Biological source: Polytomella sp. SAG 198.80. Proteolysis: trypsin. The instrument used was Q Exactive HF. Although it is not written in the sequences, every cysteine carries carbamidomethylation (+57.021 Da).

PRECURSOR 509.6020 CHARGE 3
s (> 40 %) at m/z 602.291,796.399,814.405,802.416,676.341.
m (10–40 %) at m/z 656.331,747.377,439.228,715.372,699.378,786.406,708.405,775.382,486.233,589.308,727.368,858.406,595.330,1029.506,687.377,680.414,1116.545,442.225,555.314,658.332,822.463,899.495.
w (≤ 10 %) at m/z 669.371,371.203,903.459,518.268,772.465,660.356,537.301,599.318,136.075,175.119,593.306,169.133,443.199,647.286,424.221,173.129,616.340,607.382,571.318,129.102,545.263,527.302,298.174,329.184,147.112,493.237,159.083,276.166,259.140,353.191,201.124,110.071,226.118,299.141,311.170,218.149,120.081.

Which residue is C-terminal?
Lysine [K].

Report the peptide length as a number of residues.
The peptide is 15 residues long.

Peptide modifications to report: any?
No.

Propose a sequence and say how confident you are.
IPSLSGPQASAFHSK (0.99)

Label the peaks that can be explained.
mz,ion
147.112,y1
371.203,y3
518.268,y4
589.308,y5
676.341,y6
747.377,y7
1029.506,y10
1116.545,y11
298.174,b3
555.314,b6
129.102,y1-H2O
353.191,y3-H2O
658.332,y6-H2O
858.406,y8-NH3
537.301,b6-H2O
442.225,int PSLSG
602.291,int PQASAF
110.071,imm H
120.081,imm F

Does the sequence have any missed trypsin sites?
Zero missed sites.